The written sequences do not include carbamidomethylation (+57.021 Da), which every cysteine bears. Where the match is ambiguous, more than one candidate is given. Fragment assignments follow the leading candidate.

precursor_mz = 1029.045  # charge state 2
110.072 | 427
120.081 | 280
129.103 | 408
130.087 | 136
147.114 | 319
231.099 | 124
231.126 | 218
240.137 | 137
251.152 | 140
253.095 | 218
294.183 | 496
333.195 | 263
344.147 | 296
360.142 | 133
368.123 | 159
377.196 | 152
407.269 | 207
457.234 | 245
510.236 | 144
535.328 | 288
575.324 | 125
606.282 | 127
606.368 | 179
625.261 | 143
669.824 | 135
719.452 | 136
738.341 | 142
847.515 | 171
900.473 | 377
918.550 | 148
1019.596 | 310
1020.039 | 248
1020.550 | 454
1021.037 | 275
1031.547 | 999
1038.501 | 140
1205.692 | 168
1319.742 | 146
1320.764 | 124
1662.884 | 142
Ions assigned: {"110.07": "immonium H", "120.08": "immonium F", "129.10": "y1-H2O", "130.09": "y1-NH3", "147.11": "y1", "240.14": "b2-H2O", "253.10": "HD internal", "294.18": "y2", "344.15": "DDL internal", "368.12": "HDD internal", "377.20": "b3-H2O", "407.27": "y3", "510.24": "b4", "535.33": "y5", "606.37": "y6", "625.26": "b5", "669.82": "b13++", "719.45": "y7", "738.34": "b6", "847.52": "y9", "900.47": "y18++", "918.55": "y10", "1019.60": "y11", "1020.04": "precursor-H2O++", "1038.50": "b9", "1205.69": "y13", "1319.74": "y14", "1662.88": "y17"}
Sequence: EKHDDLNSVTAGALAGALFK, 99%
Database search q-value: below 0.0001; Protein match: Mitochondrial import inner membrane translocase subunit TIM23 (TIM23, Q59YG5); Protein positions: 168-187; Species: Candida albicans; Precursor neutral mass: 2056.075 Da; Order taken from the database: E1-K2, S8-V9, G12-A13, G16-A17

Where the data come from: The sample comes from Candida albicans. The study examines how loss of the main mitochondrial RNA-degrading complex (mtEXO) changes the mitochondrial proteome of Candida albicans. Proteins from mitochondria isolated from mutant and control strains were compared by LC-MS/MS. The sample: material: isolated mitochondria; extract: FASP trypsin digest. Digest: trypsin. Recorded with HCD fragmentation (instrument: LTQ Orbitrap Elite).